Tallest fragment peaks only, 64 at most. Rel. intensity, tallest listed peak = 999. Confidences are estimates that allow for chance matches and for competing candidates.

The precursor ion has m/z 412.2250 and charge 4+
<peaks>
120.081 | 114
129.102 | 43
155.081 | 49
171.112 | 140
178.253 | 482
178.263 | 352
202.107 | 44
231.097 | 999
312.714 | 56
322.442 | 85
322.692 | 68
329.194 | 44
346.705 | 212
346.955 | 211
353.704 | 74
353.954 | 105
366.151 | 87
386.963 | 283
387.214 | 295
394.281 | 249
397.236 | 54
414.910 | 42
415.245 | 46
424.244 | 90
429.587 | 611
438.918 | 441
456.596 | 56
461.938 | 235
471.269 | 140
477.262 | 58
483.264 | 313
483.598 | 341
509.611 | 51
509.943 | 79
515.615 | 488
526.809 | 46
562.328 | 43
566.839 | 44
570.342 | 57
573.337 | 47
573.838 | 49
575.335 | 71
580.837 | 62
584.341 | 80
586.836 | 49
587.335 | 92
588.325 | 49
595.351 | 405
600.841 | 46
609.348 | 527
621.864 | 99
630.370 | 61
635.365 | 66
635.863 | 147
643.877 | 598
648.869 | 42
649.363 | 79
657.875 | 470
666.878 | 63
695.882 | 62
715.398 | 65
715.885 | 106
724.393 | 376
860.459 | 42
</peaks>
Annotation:
  231.10 y2 +PD
  860.46 y7
  695.88 y12 2+
  724.39 y13 2+ +G
  483.26 y13 3+
  515.62 y14 3+ +P
  386.96 y14 4+
  584.34 b11 2+
  715.89 y13-NH3 2+
  575.34 b11-H2O 2+
  171.11 a2
  630.37 int. PRKTF
  120.08 imm F
  387.21 y14 4+ isotope
  483.60 y13 3+ isotope
Best candidate: TPGAGRFVPRKTFPD, 0.90
Modified residues: none; Precursor error: -1.7 ppm; Matched intensity: 34%; Backbone bonds with an ion: 6 of 14; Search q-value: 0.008; From protein: Dihydropyrimidinase-related protein 4 (DPYSL4, O14531); Species: Homo sapiens; Precursor neutral mass: 1644.871 Da; Order taken from the database: A4-V8, P9-K11, T12-F13, P14-D15

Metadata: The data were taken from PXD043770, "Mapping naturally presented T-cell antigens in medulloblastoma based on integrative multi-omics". Sample origin: Homo sapiens. Conditions of this sample: material: brain tumor tissue; clinical group: medulloblastoma; extract: HLA class II immunoprecipitation (Tü39 and L243). Undigested sample; no protease applied. Run on Orbitrap Fusion Lumos, fragmented with HCD.